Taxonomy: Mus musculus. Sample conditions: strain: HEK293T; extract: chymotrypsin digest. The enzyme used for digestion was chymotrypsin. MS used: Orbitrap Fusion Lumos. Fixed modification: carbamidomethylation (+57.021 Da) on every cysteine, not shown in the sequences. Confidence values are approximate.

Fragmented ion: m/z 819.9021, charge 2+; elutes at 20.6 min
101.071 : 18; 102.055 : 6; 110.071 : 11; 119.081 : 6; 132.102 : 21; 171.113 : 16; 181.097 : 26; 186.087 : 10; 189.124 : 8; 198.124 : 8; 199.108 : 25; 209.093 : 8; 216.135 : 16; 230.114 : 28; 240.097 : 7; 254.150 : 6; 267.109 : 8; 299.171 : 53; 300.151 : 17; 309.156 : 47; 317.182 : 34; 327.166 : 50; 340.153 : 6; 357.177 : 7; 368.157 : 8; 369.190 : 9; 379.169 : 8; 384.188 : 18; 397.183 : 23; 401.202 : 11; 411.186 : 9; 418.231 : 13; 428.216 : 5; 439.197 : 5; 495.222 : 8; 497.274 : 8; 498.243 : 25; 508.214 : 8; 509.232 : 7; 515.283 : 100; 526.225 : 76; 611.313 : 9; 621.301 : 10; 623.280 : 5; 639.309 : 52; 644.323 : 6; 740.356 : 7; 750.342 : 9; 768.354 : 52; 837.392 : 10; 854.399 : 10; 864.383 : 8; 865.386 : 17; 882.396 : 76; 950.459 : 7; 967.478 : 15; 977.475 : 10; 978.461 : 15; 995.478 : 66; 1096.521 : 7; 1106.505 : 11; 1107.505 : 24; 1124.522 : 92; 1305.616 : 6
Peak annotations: y1 at 132.102, y2 at 189.124, y3 at 317.182, y4 at 418.231, y5 at 515.283, y6 at 644.323, b4 at 397.183, b5 at 526.225, b6 at 639.309, b7 at 768.354, b8 at 882.396, b9 at 995.478, b9++ at 498.243, b10 at 1124.522, y2-H2O at 171.113, y3-H2O at 299.171, y4-NH3 at 401.202, y5-H2O at 497.274, b4-H2O at 379.169, b5-H2O at 508.214, b6-H2O at 621.301, b7-H2O at 750.342, b8-H2O at 864.383, b9-H2O at 977.475, b9-NH3 at 978.461, b10-H2O at 1106.505, b10-NH3 at 1107.505, a4 at 369.190, a6 at 611.313, a7 at 740.356, a8 at 854.399, a10 at 1096.521, int(PT-H2O) at 181.097, int(QG) at 186.087, int(PT) at 199.108, int(TQ) at 230.114, int(HE) at 267.109, int(PTQ-H2O) at 309.156, int(PTQ) at 327.166, int(LEN) at 357.177, int(THE) at 368.157, int(PTQG) at 384.188, int(ATHE) at 439.197, int(HELE) at 509.232, Imm-Q at 101.071, Imm-E at 102.055, Imm-H at 110.071
Best match: SATHELENIEPTQGL, probability 0.99
Formula: C69H111N19O27
Monoisotopic mass: 1637.7897 Da
Precursor mass error: -0.0 ppm
Cleavages seen: 11 of 14
Taxon: Mus musculus
Residues the ladder does not order: S1-H4